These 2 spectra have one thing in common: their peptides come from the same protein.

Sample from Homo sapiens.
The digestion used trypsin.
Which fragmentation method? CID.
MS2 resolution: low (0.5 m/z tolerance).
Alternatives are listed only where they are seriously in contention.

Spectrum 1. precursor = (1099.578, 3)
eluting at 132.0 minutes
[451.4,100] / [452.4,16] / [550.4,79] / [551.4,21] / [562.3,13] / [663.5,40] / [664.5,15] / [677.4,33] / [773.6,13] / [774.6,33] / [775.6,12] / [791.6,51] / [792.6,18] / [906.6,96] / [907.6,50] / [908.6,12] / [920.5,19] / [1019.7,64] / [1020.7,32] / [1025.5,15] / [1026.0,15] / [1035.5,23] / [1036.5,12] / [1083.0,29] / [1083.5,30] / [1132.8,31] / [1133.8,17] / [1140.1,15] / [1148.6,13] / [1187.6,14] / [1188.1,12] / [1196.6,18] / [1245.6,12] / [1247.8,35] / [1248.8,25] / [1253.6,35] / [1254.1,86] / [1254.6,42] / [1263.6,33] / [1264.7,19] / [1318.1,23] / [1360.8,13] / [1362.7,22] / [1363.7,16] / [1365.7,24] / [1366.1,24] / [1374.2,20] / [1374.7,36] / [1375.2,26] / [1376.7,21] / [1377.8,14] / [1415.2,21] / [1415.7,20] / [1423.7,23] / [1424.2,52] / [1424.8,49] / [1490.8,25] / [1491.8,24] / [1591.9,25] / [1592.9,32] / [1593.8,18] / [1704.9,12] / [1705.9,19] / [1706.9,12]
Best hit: QEDK[TMTpro]DDLDVTELTNEDLLDQLVK[TMTpro]
Match confidence: 99%
Other candidates: none
Ion assignments:
  451.4 y1
  550.4 y2
  663.5 y3
  791.6 y4
  906.6 y5
  1019.7 y6
  1132.8 y7
  1247.8 y8
  1376.7 y9
  1490.8 y10
  1591.9 y11
  1704.9 y12
  920.5 b5
  1035.5 b6
  1148.6 b7
  1263.6 b8
  1362.7 b9
  1592.9 b11
  1705.9 b12
  1025.5 b15(2+)
  1083.0 b16(2+)
  1253.6 b19(2+)
  1318.1 b20(2+)
  1374.7 b21(2+)
  1423.7 b22(2+)
  773.6 y4-18
  774.6 y4-17
  1245.6 b8-18
  452.4 y1 isotope
  551.4 y2 isotope
  664.5 y3 isotope
  775.6 y4-17 isotope
  792.6 y4 isotope
  907.6 y5 isotope
  1020.7 y6 isotope
  1036.5 b6 isotope
  1133.8 y7 isotope
  1248.8 y8 isotope
  1264.7 b8 isotope
  1363.7 b9 isotope
  1377.8 y9 isotope
  1491.8 y10 isotope
  1593.8 b11 isotope
  1706.9 b12 isotope

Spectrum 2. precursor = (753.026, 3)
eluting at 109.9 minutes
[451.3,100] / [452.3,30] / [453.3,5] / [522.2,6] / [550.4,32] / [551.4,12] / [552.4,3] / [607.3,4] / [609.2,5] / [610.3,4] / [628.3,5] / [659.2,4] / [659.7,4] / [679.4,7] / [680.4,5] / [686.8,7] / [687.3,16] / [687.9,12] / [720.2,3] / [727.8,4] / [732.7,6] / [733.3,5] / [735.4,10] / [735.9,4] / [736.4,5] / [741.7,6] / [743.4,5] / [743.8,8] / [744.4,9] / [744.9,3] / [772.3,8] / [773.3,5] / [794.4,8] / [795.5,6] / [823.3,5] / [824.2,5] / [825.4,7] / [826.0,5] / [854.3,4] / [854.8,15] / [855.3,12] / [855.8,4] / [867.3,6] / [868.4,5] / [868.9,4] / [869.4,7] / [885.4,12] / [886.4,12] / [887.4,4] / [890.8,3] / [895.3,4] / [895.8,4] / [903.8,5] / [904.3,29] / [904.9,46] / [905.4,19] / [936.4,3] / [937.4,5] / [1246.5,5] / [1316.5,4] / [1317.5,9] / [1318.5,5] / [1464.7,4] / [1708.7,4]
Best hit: TYDAASYIC[Carbamidomethyl]EAAFDEVK[TMTpro]
Match confidence: 99%
Other candidates: none
Ion assignments:
  451.3 y1
  550.4 y2
  679.4 y3
  794.4 y4
  686.8 y9(2+)
  743.4 y10(2+)
  522.2 b5
  609.2 b6
  772.3 b7
  885.4 b8
  1316.5 b12
  854.8 b15(2+)
  744.4 a7
  904.3 y13(2+) or b16(2+)
  452.3 y1 isotope
  551.4 y2 isotope

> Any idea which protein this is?
Lamina-associated polypeptide 2, isoform alpha (TMPO, P42166).

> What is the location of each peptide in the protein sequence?
QEDKDDLDVTELTNEDLLDQLVK (104-126), TYDAASYICEAAFDEVK (621-637).

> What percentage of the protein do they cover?
Together they cover 40 out of 694 residues (6%).